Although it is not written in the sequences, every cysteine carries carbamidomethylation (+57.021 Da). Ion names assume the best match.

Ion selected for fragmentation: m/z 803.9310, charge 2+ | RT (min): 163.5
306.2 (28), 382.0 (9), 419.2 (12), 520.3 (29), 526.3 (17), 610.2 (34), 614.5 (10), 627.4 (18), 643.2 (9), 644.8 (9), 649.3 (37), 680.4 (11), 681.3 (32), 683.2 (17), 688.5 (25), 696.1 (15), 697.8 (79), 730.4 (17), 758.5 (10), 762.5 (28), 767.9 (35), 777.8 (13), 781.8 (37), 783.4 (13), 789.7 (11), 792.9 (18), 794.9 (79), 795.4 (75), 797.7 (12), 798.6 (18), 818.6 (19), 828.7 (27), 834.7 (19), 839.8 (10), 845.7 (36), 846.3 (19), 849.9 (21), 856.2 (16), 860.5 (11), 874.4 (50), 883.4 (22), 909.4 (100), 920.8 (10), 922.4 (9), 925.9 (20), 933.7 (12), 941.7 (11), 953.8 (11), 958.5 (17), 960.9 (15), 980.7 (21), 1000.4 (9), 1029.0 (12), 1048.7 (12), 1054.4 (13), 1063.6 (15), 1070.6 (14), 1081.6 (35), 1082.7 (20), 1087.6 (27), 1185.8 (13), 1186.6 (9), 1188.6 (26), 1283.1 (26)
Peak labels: 306.2 is y2 +MR, 419.2 is y3 +I, 520.3 is y4 +T, 649.3 is y5 +E, 762.5 is y6 +L, 909.4 is y7 +F, 980.7 is y8 +A, 1081.6 is y9 +T, 697.8 is y12++ +QNA, 526.3 is b5, 627.4 is b6 +T, 845.7 is b8 +AF, 958.5 is b9 +L, 1087.6 is b10 +E, 1188.6 is b11 +T, 1063.6 is y9-H2O, 680.4 is b7-H2O, 1070.6 is b10-NH3, 794.9 is precursor-H2O++, 1082.7 is y9 iso1
Assignment: IVQNATAFLETIMR
Conf.: 0.99
Mods: none
Calculated monoisotopic mass: 1605.8549 Da
Explained intensity: 44%
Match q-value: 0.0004
Protein match: Large ribosomal subunit protein uL1 (rplA, S7UJI6)
Position in protein: 185-198
Taxon: Desulfococcus multivorans
Measured neutral mass: 1605.847 Da
Residues the ladder does not order: I1-V2, Q3-A5, M13-R14

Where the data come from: The analysed material came from Desulfococcus multivorans DSM 2059. Cell pellets lysed in urea/thiourea buffer, reduced (DTT), alkylated (iodoacetamide), trypsin in-solution digest; nanoLC trap-column with 25 cm C18, 240-min gradient; captive spray ESI, amaZon speed ETD ion trap, positive mode, top-20 MS/MS. Experimental condition: strain: 1be1 (DSM 2059); material: cells; extract: whole-cell lysate, tryptic digest (soluble proteins, shotgun). Digestion: trypsin. MS used: Bruker Daltonics amaZon series. Fragments were measured at unit resolution, so match them within 0.5 m/z.